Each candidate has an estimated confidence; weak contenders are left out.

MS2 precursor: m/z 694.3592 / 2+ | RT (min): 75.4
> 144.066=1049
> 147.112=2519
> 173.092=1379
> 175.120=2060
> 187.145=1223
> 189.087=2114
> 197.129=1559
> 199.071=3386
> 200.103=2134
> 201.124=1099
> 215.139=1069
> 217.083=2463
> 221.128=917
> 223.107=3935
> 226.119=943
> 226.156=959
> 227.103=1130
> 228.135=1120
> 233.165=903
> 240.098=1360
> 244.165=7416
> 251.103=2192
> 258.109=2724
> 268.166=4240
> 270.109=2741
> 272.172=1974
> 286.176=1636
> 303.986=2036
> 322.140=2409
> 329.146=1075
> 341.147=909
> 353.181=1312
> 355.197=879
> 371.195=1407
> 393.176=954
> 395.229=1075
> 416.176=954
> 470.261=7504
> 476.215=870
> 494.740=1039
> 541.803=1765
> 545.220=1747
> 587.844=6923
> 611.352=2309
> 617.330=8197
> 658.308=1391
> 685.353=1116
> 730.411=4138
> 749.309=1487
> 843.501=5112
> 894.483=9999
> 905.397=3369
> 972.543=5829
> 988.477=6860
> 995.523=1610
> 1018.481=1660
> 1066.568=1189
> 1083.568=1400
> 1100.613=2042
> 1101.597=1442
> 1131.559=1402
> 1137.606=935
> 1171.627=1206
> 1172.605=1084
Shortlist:
1. DTAQELLFPEPK - high, 99%
Formula: C63H98N14O21; Precursor error: +0.5 ppm; Intensity explained: 51%; Stretches of unproven order: D1-T2, P9-E10
Ions assigned: 147.112 = y1; 244.165 = y2; 470.261 = y4; 617.330 = y5; 730.411 = y6; 843.501 = y7; 972.543 = y8; 1100.613 = y9; 1171.627 = y10; 217.083 = b2; 416.176 = b4; 545.220 = b5; 658.308 = b6; 226.156 = y2-H2O; 355.197 = y3-H2O; 1083.568 = y9-NH3; 541.803 = y9-H2O²⁺; 199.071 = b2-H2O; 270.109 = b3-H2O; 189.087 = a2; 685.353 = prec-H2O²⁺; 173.092 = int. TA; 200.103 = int. AQ; 227.103 = int. PE; 240.098 = int. QE-H2O; 258.109 = int. QE; 329.146 = int. AQE; 353.181 = int. QEL-H2O; 371.195 = int. QEL

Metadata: Sample origin: Bos taurus. Experimental condition: material: testes parenchyma. Proteolytic enzyme: trypsin. Instrument: Q Exactive, HCD.